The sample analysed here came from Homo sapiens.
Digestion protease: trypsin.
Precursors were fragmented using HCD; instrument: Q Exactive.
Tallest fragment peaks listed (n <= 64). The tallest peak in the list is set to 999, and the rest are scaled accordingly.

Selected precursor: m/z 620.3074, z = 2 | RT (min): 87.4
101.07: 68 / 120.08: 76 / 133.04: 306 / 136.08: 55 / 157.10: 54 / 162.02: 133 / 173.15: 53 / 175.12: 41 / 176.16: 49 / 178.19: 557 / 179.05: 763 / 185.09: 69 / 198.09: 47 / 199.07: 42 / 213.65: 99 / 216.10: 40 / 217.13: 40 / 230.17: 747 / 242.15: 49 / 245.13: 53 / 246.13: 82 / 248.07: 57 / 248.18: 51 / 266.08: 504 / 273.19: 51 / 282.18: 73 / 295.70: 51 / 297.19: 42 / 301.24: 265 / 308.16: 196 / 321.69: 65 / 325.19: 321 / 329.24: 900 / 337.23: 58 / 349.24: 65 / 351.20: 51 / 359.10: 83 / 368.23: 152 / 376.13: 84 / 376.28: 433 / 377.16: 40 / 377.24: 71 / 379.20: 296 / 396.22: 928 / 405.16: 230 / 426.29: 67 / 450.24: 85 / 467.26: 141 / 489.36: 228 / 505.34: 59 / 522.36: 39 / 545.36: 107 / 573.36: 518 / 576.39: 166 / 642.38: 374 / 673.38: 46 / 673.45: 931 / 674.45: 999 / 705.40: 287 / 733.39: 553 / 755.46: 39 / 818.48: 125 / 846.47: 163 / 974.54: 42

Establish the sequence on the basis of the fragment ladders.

Precursor m/z = 620.3074, charge = 2+, neutral mass = 1238.600 Da.

b series | from N-terminus | start H+ (1.007):
b1 329.24: +328.23 = V with the terminal +229.16
b2 426.29: +97.05 = P
b3 573.36: +147.07 = F
b4 733.39: +160.03 = C(+57.02)
b5 846.47: +113.08 = L/I
b6 974.54: +128.07 = Q
Step from the last b ion to MH+ less water: 247.06 = possibly C(+57.02) + S (order not shown)

That gives [TMT6plex]-VPFC[Carbamidomethyl]LQ[247.06]; these steps do not settle the rest. L is written for L/I.

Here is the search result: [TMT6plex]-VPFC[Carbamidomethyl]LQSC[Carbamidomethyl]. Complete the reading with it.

Gap 247.06 -> SC[Carbamidomethyl] (247.063)
The peptide's calculated mass is 1238.599 Da.

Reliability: 99%
Ions assigned: 101.07 [immonium Q], 120.08 [immonium F], 133.04 [immonium C(cam)], 179.05 [y1+], 230.17 [intact tag], 248.07 [y2-H2O+], 266.08 [y2+], 301.24 [a1+], 329.24 [b1+], 376.13 [y3-H2O+], 405.16 [internal PFC[Carbamidomethyl]], 426.29 [b2+], 545.36 [a3+], 573.36 [b3+], 705.40 [a4+], 733.39 [b4+], 818.48 [a5+], 846.47 [b5+], 974.54 [b6+]